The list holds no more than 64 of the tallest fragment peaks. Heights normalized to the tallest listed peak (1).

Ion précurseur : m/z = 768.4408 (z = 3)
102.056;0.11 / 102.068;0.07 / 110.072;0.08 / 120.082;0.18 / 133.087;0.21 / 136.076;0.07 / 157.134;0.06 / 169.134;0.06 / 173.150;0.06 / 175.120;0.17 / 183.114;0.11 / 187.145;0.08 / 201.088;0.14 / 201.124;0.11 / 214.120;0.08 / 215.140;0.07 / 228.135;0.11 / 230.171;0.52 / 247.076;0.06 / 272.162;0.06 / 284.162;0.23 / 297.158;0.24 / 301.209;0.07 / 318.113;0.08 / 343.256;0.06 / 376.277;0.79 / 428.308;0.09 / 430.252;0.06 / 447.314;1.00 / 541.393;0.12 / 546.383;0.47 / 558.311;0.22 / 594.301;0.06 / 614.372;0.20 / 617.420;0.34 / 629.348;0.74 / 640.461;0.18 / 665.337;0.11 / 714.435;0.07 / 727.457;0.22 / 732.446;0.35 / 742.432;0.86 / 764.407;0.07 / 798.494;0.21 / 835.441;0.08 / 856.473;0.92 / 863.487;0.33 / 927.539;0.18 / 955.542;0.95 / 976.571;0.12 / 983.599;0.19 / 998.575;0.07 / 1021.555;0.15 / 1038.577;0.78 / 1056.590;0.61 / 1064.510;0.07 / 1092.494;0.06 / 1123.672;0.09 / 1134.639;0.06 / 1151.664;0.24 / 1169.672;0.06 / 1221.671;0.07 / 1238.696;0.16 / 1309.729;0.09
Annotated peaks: y1+ 376.277, y2+ 447.314, y3+ 546.383, y4+ 617.420, y5+ 732.446, y6+ 863.487, y7+ 976.571, y9+ 1134.639, b1+ 301.209, b2+ 430.252, b3+ 558.311, b4+ 629.348, b5+ 742.432, b6+ 856.473, b7+ 955.542, b8+ 1056.590, b9+ 1169.672, y5-H2O+ 714.435, b8-H2O+ 1038.577, b9-H2O+ 1151.664, b10-H2O+ 1238.696, b11-H2O+ 1309.729, int. VT-H2O 183.114, int. TL-CO 187.145, int. VT 201.124, int. NV 214.120, int. TL 215.140, int. LN 228.135, int. MD 247.076, int. LSA 272.162, int. MDA 318.113, imm. E 102.056, intact tag 230.171
Rank 1: (tmt)-AEQALNVTLSAIMDAVAK(tmt), 0.99
Share of listed intensity explained: 73% | From protein: DNA-binding protein HU family (hupB2, Q0K5I0) | Protein positions: 22-39 | Organism: Cupriavidus necator | Measured neutral mass: 2302.301 Da

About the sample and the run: The sample comes from Cupriavidus necator H16. The sample: strain: H16; material: cells. Peptides were generated by digestion with trypsin. Acquired on Q Exactive. Processing: isotope clusters collapsed and converted to charge 1; other peaks left as measured.